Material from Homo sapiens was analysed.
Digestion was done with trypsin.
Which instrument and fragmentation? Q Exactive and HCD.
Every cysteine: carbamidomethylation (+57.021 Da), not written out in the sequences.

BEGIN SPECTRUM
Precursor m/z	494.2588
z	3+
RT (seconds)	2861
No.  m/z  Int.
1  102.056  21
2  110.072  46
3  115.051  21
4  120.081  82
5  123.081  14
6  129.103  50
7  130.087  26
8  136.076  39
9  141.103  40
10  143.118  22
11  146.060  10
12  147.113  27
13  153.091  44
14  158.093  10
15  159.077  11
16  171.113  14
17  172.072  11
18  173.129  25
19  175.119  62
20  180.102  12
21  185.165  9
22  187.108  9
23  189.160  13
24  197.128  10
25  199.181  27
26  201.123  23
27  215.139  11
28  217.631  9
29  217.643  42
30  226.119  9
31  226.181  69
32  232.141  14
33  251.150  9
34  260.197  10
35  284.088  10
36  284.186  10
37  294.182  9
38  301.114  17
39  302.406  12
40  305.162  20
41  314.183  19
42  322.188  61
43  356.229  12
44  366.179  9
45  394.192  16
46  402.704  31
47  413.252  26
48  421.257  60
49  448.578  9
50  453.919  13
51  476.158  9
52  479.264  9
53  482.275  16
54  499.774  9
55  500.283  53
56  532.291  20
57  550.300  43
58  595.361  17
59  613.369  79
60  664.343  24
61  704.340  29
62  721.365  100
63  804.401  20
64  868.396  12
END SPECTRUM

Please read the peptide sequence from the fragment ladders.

Neutral mass 1479.755 Da (precursor m/z 494.2588, 3+).

The y ions, taken from the C-terminus, build up from water plus a proton (19.018):
y1 175.119: +156.101 = R
y2 322.188: +147.069 = F
y3 421.257: +99.069 = V
y4 550.300: +129.043 = E
y5 664.343: +114.043 = N
y6 721.365: +57.022 = G
y7 868.396: +147.031 = M(+15.99)
The whole peptide (MH+) lies 612.37 above the last y ion, matching an unresolved gap

Start at 1.007 (a proton) and follow the b series from the N-terminus:
b? 314.183: +313.176 = an unresolved gap
b? 413.252: +99.069 = V
b? 500.283: +87.031 = S
b? 613.369: +113.086 = L/I

The steps fix [313.176]VSLM(+15.99)GNEVFR, where a mass stands for residues that they leave open. L is written for L/I.

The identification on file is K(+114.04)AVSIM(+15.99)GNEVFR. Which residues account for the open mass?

- K(+114.04)A: calculated 313.175, observed 313.176
Peptide mass: 1479.750 Da (calculated).

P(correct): 0.99
Ion assignments: imm(E) = 102.06 | imm(F) = 120.08 | internal AV-CO = 143.12 | y(1)-NH3 = 158.09 | internal AV = 171.11 | internal GN = 172.07 | internal SI-CO = 173.13 | y(1) = 175.12 | internal VS = 187.11 | internal SI = 201.12 | internal GNE = 301.11 | y(2)-NH3 = 305.16 | b(2) = 314.18 | y(2) = 322.19 | b(3) = 413.25 | y(3) = 421.26 | b(4)-H2O = 482.28 | b(4) = 500.28 | y(4)-H2O = 532.29 | y(4) = 550.30 | b(5)-H2O = 595.36 | b(5) = 613.37 | y(5) = 664.34 | y(6)-NH3 = 704.34 | y(6) = 721.37 | y(7)-CH4SO = 804.40 | y(7) = 868.40